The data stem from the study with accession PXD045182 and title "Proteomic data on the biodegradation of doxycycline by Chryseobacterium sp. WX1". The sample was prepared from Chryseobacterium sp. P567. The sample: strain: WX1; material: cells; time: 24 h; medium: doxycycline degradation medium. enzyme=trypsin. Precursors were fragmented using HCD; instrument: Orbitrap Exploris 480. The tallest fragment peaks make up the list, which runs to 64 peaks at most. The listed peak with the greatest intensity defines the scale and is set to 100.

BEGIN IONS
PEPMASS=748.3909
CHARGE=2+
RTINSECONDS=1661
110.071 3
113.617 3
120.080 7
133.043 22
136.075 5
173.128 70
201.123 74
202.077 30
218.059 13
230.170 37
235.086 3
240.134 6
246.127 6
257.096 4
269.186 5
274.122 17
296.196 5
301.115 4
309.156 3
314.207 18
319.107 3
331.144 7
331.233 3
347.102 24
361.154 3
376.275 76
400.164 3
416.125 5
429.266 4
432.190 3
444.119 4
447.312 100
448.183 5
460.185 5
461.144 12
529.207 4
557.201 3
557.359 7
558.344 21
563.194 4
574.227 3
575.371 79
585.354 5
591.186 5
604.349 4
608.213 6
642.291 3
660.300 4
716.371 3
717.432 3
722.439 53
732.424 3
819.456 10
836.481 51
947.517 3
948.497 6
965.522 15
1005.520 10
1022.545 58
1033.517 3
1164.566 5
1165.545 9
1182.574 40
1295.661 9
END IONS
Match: SLLC(+57.02)GENFQAK(+229.16)
How sure: confident
Runners-up: none in contention
Modifications: carbamidomethylation on C4 and a TMT 6/10/11-plex tag on K11 | Chemical formula: C62[13C]4H107N16[15N]O20S | Theoretical neutral mass: 1494.7704 Da | Precursor mass error: -2.1 ppm | Explained intensity: 87% | Cleavages seen: 9 of 10 | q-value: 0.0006
Matched peaks: 447.312 is y2+, 575.371 is y3+, 376.275 is y1+, 201.123 is b2+, 173.128 is a2+, 1022.545 is y7+, 722.439 is y4+, 836.481 is y5+, 1182.574 is y8+, 230.170 is whole tag, 347.102 is internal C(+57.02)GE, 133.043 is C(cam) immonium, 558.344 is y3-NH3+, 314.207 is b3+, 274.122 is internal LC(+57.02), 965.522 is y6+, 218.059 is internal C(+57.02)G, 461.144 is internal C(+57.02)GEN, 1005.520 is y7-NH3+, 819.456 is y5-NH3+, 1295.661 is y9+, 1165.545 is y8-NH3+, 331.144 is internal LC(+57.02)G, 557.359 is y3-H2O+, 120.080 is F immonium, 246.127 is internal LC(+57.02)-CO, 948.497 is y6-NH3+, 448.183 is internal GENF, 1164.566 is y8-H2O+, 296.196 is b3-H2O+, 460.185 is internal LC(+57.02)GE, 301.115 is internal GEN, 660.300 is b6+, 642.291 is b6-H2O+, 947.517 is y6-H2O+